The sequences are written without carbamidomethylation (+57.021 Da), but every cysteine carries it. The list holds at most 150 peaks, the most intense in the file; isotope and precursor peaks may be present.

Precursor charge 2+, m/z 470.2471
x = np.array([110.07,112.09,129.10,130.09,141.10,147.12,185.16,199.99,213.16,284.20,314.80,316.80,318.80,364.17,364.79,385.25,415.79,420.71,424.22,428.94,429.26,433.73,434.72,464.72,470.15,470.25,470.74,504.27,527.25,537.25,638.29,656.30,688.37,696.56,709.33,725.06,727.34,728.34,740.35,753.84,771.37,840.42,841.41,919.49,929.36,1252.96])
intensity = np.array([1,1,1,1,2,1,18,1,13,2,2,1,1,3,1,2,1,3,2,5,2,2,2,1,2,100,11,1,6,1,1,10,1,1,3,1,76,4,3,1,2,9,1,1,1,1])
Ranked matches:
1. VLAEGGHEK | 0.99
Theoretical neutral mass: 938.4821 Da
Error: -2.7 ppm
Matched intensity: 82%
Bond coverage: 4 of 8
Order not shown by the fragments: G5-K9
Peaks accounted for:
527.25  y5
656.30  y6
727.34  y7
364.17  y7(2+)
840.42  y8
420.71  y8(2+)
213.16  b2
284.20  b3
129.10  y1-18
130.09  y1-17
638.29  y6-18
709.33  y7-18
185.16  a2
470.25  p(2+)
728.34  y7+i

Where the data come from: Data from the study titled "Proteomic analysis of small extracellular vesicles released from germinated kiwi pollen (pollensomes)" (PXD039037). Sample origin: Actinidia chinensis. Recorded for this sample: material: extracellular vesicles from pollen; treatment: germinated pollen; medium: germination medium (10% sucrose, boric acid, calcium nitrate). Proteolytic enzyme: trypsin. Instrument of acquisition: TripleTOF 6600.